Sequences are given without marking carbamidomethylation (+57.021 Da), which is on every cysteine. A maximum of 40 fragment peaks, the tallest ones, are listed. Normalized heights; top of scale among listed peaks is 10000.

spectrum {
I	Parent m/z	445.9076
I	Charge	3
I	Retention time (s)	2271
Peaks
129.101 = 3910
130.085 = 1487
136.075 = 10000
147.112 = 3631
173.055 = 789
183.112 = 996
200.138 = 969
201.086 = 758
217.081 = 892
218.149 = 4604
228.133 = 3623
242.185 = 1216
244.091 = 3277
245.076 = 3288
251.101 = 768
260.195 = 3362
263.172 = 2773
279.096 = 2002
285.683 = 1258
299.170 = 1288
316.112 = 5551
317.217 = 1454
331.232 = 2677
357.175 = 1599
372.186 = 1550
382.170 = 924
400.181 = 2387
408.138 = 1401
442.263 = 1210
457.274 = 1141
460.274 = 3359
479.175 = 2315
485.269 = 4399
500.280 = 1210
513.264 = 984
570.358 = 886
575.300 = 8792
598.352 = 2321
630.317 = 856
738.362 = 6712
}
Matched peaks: y1 at 147.112, y2 at 260.195, y3 at 331.232, y4 at 460.274, y5 at 575.300, y6 at 738.362, b2 at 242.185, b5 at 485.269, b6 at 598.352, y1-H2O at 129.101, y1-NH3 at 130.085, y4-H2O at 442.263, a5 at 457.274, a6 at 570.358, DG internal at 173.055, EA internal at 201.086, DE-CO internal at 217.081, DGA internal at 244.091, DE internal at 245.076, YD-CO internal at 251.101, YD internal at 279.096, DEA internal at 316.112, DGAL internal at 357.175, KDGA internal at 372.186, YDE internal at 408.138, YDEA internal at 479.175, immonium Y at 136.075
Rank 1: LKDGALYDEALK
Probability: 0.99
Calculated monoisotopic mass: 1334.7082 Da | Mass error: -5.4 ppm | Share of listed intensity explained: 77% | Bonds covered: 8 of 11 | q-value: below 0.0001 | Neutral mass: 1334.701 Da

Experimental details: The protease here was trypsin. Fragmentation by HCD; spectra measured on Orbitrap Fusion Lumos.